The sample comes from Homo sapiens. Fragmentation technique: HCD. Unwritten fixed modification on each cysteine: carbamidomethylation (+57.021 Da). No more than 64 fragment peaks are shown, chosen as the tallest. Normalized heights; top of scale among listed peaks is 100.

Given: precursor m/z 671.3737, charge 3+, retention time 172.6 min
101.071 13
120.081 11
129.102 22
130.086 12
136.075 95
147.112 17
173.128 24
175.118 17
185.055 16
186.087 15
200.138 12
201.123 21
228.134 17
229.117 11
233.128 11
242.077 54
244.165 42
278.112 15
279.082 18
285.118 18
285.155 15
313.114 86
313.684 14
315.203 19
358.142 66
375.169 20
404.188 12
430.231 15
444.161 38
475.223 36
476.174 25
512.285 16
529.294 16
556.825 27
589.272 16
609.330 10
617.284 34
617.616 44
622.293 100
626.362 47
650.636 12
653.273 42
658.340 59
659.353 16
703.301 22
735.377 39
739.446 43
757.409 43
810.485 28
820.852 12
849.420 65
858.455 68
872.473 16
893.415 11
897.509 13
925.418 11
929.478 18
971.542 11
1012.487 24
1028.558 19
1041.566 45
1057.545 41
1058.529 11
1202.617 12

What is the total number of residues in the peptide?
Its length is 20 residues.

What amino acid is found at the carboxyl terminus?
Residue: lysine (K).

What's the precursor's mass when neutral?
2011.099 Da, calculated as (m/z − 1.00728) × 3.

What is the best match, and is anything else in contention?
KGLQAQIASSGLTVEVDAPK - 99%

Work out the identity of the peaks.
- 101.07: imm Q
- 129.10: y1-H2O
- 130.09: y1-NH3
- 147.11: y1
- 244.17: y2
- 313.68: b6++
- 315.20: y3
- 430.23: y4
- 512.29: b11-H2O++
- 529.29: y5
- 609.33: b6-NH3
- 626.36: b6
- 658.34: y6
- 739.45: b7
- 757.41: y7
- 810.49: b8
- 858.46: y8
- 897.51: b9
- 971.54: y9
- 1028.56: y10
- 1041.57: b11
- 1202.62: y12

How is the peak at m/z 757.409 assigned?
m/z 757.409: y7, the last 7 residues (VEVDAPK), charge 1+.

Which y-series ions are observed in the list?
y1, y2, y3, y4, y5, y6, y7, y8, y9, y10 and y12.

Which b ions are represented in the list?
b6, b7, b8, b9 and b11.

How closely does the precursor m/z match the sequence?
The calculated m/z is 671.3723, so the error is +2.1 ppm.